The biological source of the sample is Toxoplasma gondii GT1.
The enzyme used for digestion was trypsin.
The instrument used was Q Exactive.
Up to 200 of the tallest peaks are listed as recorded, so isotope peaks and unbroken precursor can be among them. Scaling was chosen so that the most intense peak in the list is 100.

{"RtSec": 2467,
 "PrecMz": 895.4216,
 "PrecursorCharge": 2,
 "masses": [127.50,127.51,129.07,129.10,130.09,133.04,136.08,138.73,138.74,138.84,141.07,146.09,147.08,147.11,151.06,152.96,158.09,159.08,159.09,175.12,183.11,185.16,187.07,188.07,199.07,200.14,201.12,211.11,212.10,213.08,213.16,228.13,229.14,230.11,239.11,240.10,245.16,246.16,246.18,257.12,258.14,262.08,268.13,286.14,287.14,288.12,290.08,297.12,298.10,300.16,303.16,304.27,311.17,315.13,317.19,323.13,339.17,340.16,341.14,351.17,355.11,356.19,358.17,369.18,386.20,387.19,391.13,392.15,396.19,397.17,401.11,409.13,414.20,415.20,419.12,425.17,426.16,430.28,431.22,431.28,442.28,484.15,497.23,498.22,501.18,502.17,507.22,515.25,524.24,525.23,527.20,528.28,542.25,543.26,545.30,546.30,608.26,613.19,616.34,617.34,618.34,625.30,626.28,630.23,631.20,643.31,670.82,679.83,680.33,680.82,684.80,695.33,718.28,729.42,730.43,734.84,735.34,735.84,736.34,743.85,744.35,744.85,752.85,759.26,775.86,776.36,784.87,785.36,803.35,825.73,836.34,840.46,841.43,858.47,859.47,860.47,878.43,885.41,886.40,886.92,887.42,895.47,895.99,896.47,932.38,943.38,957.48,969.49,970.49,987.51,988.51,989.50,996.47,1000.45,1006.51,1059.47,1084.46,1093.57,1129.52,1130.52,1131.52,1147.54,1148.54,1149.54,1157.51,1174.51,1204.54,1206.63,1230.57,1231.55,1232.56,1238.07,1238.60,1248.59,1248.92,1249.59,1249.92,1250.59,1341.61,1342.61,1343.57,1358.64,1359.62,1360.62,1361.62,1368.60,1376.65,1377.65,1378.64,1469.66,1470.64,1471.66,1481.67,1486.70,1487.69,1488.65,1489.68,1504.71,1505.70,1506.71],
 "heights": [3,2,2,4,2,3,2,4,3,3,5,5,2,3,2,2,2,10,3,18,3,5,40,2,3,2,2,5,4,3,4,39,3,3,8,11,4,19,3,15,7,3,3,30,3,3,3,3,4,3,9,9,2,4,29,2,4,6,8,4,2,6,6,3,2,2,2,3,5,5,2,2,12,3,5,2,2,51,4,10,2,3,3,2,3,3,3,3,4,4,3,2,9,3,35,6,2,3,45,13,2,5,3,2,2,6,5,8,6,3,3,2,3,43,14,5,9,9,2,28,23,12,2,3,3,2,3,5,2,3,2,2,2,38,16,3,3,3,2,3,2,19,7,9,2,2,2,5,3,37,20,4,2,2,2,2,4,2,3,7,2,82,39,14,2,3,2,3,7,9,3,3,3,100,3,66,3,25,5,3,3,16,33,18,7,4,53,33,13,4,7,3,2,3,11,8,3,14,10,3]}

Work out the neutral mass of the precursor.
1788.829 Da, which is the difference m/z − 1.00728 multiplied by 2.

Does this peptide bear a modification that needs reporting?
Yep: carbamidomethylation on C7.

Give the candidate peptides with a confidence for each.
GEVQQTC[Carbamidomethyl]EELADLAAR 99%

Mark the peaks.
y1 175.12; y2 246.16; y3 317.19; y4 430.28; y5 545.30; y6 616.34; y7 729.42; y8 858.47; y9 987.51; y10 1147.54; y11 1248.59; y12 1376.65; y13 1504.71; y13++ 752.85; b2 187.07; b3 286.14; b4 414.20; b5 542.25; b6 643.31; b8 932.38; b10 1174.51; y1-NH3 158.09; y5-NH3 528.28; y8-H2O 840.46; y9-H2O 969.49; y9-NH3 970.49; y10-H2O 1129.52; y10-NH3 1130.52; y11-H2O 1230.57; y11-NH3 1231.55; y12-H2O 1358.64; y12-NH3 1359.62; y12-H2O++ 679.83; y13-H2O 1486.70; y13-H2O++ 743.85; b3-H2O 268.13; b4-H2O 396.19; b4-NH3 397.17; b5-H2O 524.24; b5-NH3 525.23; b6-H2O 625.30; a2 159.08; a3 258.14; a4 386.20; VQ-CO internal 200.14; QT-H2O internal 212.10; VQ internal 228.13; QT internal 230.11; QQ internal 257.12; TC[Carbamidomethyl] internal 262.08; C[Carbamidomethyl]E internal 290.08; LAD internal 300.16; QQT-H2O internal 340.16; VQQ internal 356.19; QQT internal 358.17; TC[Carbamidomethyl]E internal 391.13; C[Carbamidomethyl]EE-H2O internal 401.11; C[Carbamidomethyl]EE internal 419.12; imm. C(cam) 133.04; b2 isotope 188.07; VQ internal isotope 229.14; b3 isotope 287.14; b4 isotope 415.20; y4 isotope 431.28; b5 isotope 543.26; y5 isotope 546.30; y6 isotope 617.34; y12-H2O++ isotope 680.33; y12-H2O++ 2nd isotope 680.82; y7 isotope 730.43; y13-H2O++ isotope 744.35; y8 isotope 859.47; y8 2nd isotope 860.47; y9 isotope 988.51; y10-NH3 isotope 1131.52; y10 isotope 1148.54; y10 2nd isotope 1149.54; y11-NH3 isotope 1232.56; y11 isotope 1249.59; y11 2nd isotope 1250.59; y12-NH3 isotope 1360.62; y12-NH3 2nd isotope 1361.62; y12 isotope 1377.65; y12 2nd isotope 1378.64

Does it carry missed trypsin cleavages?
None were missed.

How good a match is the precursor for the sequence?
The expected m/z is 895.4229, making the error -1.4 ppm.

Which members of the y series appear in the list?
y1, y2, y3, y4, y5, y6, y7, y8, y9, y10, y11, y12 and y13.